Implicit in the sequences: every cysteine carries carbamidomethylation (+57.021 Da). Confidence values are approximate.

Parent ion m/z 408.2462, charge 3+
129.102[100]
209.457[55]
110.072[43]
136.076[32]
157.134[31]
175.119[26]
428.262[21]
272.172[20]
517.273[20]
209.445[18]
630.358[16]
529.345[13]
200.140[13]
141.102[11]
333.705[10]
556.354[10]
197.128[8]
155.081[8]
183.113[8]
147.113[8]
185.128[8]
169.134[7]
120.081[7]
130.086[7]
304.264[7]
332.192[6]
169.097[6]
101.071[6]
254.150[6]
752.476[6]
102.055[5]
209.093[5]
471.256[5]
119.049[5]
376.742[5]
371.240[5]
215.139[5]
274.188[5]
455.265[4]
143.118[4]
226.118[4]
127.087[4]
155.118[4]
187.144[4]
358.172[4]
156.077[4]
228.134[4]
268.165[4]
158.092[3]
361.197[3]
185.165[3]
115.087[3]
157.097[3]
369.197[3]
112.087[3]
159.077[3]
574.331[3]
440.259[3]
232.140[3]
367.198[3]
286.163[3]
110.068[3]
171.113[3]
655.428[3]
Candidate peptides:
- DKNLPVKGPVR | 90%
PTMs: none | Calculated monoisotopic mass: 1221.7194 Da | Mass error: -2.1 ppm | Share of listed intensity explained: 15% | Measured neutral mass: 1221.717 Da | Residues the ladder does not order: D1-N3
Fragment assignments: 175.119 (y1) | 274.188 (y2) | 371.240 (y3) | 428.262 (y4) | 556.354 (y5) | 655.428 (y6) | 752.476 (y7) | 376.742 (y7 2+) | 358.172 (b3) | 471.256 (b4) | 158.092 (y1-NH3) | 226.118 (b2-H2O) | 112.087 (imm(R-NH3))

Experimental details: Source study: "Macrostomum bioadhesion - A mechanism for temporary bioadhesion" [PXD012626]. The sample originates from Macrostomum lignano. Sample conditions: strain: DV1. The protease here was trypsin. The mass spectrometer used was Q Exactive, with HCD as the fragmentation method.